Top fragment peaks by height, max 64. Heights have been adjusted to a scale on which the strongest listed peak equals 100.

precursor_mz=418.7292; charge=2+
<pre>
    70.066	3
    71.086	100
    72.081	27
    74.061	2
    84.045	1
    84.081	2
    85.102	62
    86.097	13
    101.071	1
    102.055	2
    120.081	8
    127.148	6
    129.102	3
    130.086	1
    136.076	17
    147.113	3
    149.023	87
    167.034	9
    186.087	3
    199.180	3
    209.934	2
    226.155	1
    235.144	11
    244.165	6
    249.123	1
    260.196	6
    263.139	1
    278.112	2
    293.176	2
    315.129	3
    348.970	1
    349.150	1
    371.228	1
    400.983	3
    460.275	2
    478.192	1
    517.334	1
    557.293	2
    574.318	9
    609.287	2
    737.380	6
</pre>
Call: VYNAELK
P(correct): 99%
Mods: none
Theoretical neutral mass: 835.4440 Da
Error: -0.1 ppm
Bonds covered: 5 of 6
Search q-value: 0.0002
Protein match: ABC uptake transporter, substrate-binding protein (NVIE_024150, A0A060HND3)
Residues: 287-293
Species: Nitrososphaera viennensis
Order not shown by the fragments: A4-E5
Ions assigned:
147.113 → y1 +K
260.196 → y2 +L
460.275 → y4 +AE
574.318 → y5 +N
737.380 → y6 +Y
263.139 → b2 +VY
129.102 → y1-H2O
130.086 → y1-NH3
371.228 → y3-H2O
557.293 → y5-NH3
235.144 → a2
315.129 → int(NAE)
349.150 → int(YNA)
478.192 → int(YNAE)
72.081 → immonium V
84.045 → immonium E-H2O
84.081 → immonium K-NH3
86.097 → immonium L/I
102.055 → immonium E
136.076 → immonium Y

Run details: The origin of the sample is Nitrososphaera viennensis EN76. Sample conditions: strain: EN76; material: membrane fraction; medium: freshwater medium with ammonium chloride and pyruvate; setting: continuous bioreactor culture; extract: n-dodecyl-beta-D-maltoside solubilised membrane proteins, gel bands. Proteolytic enzyme: trypsin. Mass spectrometer: Q Exactive HF. Processing: isotope clusters collapsed and converted to charge 1; other peaks left as measured.